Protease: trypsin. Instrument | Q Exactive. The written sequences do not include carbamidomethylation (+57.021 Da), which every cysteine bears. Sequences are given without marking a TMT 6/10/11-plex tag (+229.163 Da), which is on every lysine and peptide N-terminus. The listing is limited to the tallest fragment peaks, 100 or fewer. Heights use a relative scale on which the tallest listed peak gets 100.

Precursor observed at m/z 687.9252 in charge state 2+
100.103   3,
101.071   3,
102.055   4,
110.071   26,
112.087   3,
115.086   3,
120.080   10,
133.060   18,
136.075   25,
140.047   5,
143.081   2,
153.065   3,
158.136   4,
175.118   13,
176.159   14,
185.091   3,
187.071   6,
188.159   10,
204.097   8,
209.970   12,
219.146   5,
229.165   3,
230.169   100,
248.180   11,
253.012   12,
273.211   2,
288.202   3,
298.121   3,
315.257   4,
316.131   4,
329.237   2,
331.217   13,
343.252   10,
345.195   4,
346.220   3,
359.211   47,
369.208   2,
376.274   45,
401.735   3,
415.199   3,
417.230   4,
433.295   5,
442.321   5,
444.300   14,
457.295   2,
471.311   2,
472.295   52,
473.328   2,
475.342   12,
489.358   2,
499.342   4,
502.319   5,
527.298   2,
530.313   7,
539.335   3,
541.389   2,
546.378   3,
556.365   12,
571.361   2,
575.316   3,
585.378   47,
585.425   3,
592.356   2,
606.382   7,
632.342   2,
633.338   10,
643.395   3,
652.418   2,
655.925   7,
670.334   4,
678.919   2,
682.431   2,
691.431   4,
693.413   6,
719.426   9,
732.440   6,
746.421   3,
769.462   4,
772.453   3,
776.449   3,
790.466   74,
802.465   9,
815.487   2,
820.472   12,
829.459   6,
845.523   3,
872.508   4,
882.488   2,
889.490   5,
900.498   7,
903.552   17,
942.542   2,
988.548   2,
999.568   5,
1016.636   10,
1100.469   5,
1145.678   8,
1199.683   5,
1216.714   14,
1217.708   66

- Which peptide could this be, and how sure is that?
  EILPSMVK
ID confidence: 0.99

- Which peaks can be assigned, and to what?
  376.274 = y1; 475.342 = y2; 606.382 = y3; 693.413 = y4; 790.466 = y5; 903.552 = y6; 1016.636 = y7; 359.211 = b1; 472.295 = b2; 585.378 = b3; 682.431 = b4; 769.462 = b5; 900.498 = b6; 999.568 = b7; 772.453 = y5-H2O; 882.488 = b6-H2O; 331.217 = a1; 444.300 = a2; 872.508 = a6; 678.919 = precursor-H2O++; 298.121 = PSM-H2O internal; 316.131 = PSM internal; 415.199 = PSMV internal; 102.055 = immonium E; 230.169 = tag ion